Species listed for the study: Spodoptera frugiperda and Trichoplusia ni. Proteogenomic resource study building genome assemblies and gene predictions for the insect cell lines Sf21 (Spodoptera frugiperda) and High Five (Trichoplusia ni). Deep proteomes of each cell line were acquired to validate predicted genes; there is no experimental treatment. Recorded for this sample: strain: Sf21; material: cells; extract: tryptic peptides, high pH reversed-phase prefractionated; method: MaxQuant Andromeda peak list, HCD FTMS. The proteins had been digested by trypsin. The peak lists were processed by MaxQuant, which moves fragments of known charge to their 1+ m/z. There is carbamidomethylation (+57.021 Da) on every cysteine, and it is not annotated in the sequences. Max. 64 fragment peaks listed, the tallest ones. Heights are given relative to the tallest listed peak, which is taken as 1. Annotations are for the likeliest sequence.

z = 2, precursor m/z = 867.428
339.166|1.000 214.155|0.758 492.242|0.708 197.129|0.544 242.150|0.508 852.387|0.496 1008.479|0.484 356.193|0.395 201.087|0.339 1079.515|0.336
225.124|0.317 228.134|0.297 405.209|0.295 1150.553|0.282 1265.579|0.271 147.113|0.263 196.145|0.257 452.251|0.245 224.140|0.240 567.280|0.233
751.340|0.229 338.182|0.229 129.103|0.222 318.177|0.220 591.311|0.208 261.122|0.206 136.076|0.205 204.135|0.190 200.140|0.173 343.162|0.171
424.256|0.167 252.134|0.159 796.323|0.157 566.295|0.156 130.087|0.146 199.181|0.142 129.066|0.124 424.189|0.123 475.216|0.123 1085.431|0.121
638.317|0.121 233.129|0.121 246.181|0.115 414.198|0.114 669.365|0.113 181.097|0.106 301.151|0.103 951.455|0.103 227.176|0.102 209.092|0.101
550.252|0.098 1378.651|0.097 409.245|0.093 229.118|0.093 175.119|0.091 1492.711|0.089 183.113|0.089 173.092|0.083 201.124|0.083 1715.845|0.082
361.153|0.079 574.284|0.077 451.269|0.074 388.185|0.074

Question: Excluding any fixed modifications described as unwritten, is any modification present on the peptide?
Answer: No modification to report.

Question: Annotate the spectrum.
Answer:
147.113 → y1
204.135 → y2
318.177 → y3
405.209 → y4
492.242 → y5
591.311 → y6
751.340 → y7
852.387 → y8
951.455 → y9
1008.479 → y10
1079.515 → y11
1150.553 → y12
1265.579 → y13
1492.711 → y15
242.150 → b2
356.193 → b3
129.103 → y1-H2O
130.087 → y1-NH3
301.151 → y3-NH3
388.185 → y4-NH3
475.216 → y5-NH3
574.284 → y6-NH3
224.140 → b2-H2O
225.124 → b2-NH3
338.182 → b3-H2O
339.166 → b3-NH3
451.269 → b4-H2O
452.251 → b4-NH3
566.295 → b5-H2O
567.280 → b5-NH3
638.317 → b6-NH3
214.155 → a2
129.066 → AG internal
183.113 → VT-H2O internal
200.140 → LN-CO internal
201.124 → VT internal
228.134 → LN internal
229.118 → LD internal
343.162 → NLD internal
361.153 → VTC internal
414.198 → NLDA internal

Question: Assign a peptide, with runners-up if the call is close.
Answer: QLNLDAAGVTCVSSNGK, secure